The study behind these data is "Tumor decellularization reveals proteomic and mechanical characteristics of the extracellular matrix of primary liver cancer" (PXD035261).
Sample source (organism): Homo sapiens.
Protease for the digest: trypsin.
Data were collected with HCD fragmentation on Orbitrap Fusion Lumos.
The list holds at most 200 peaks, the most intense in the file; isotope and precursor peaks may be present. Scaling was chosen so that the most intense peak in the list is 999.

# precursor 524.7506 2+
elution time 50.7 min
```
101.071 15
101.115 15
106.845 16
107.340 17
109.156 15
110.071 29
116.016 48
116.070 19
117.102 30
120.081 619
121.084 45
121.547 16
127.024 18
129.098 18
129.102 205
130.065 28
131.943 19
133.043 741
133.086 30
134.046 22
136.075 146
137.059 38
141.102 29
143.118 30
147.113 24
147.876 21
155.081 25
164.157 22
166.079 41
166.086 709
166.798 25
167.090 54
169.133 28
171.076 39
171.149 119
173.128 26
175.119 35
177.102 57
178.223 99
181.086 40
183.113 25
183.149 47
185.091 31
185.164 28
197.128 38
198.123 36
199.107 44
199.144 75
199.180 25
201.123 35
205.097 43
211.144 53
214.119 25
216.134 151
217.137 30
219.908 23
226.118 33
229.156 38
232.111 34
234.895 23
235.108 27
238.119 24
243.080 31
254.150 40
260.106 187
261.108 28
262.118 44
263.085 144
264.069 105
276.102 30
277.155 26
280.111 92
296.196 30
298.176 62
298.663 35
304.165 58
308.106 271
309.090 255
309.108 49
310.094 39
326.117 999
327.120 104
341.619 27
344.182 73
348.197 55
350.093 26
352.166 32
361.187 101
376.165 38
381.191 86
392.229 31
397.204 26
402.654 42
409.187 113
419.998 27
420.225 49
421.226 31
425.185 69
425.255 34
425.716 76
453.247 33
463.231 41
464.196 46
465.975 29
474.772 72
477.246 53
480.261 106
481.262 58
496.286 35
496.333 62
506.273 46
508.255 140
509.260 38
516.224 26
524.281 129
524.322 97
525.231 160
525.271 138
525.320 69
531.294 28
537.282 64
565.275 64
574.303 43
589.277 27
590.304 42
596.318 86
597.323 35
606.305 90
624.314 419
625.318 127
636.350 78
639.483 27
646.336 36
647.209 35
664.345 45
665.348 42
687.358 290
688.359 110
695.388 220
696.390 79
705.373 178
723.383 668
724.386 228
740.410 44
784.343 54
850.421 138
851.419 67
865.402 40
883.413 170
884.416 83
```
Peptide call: SKGFGFVC(+57.02)F - near certain
Modifications: carbamidomethylation on C8
Precursor mass error: +1.8 ppm
Matched intensity: 55%
Cleavages seen: 6 of 8
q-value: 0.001
Termini: one end was not made by the enzyme
Annotated peaks: 166.086 is y1 +F, 326.117 is y2 +C(+57.02), 425.185 is y3 +V, 216.134 is b2 +SK, 420.225 is b4 +GF, 477.246 is b5 +G, 624.314 is b6 +F, 723.383 is b7 +V, 883.413 is b8 +C(+57.02), 308.106 is y2-H2O, 198.123 is b2-H2O, 199.107 is b2-NH3, 606.305 is b6-H2O, 705.373 is b7-H2O, 865.402 is b8-H2O, 392.229 is a4, 596.318 is a6, 695.388 is a7, 177.102 is internal GF-CO, 205.097 is internal GF, 232.111 is internal VC(+57.02)-CO, 260.106 is internal VC(+57.02), 262.118 is internal GFG, 304.165 is internal GFV, 352.166 is internal FGF, 409.187 is internal GFGF, 464.196 is internal GFVC(+57.02), 120.081 is imm(F), 133.043 is imm(C(cam)), 121.084 is imm(F) M+1, 134.046 is imm(C(cam)) M+1, 167.090 is y1 M+1, 217.137 is b2 M+1, 261.108 is internal VC(+57.02) M+1, 309.108 is y2-H2O M+1, 327.120 is y2 M+1, 597.323 is a6 M+1, 625.318 is b6 M+1, 696.390 is a7 M+1, 724.386 is b7 M+1, 884.416 is b8 M+1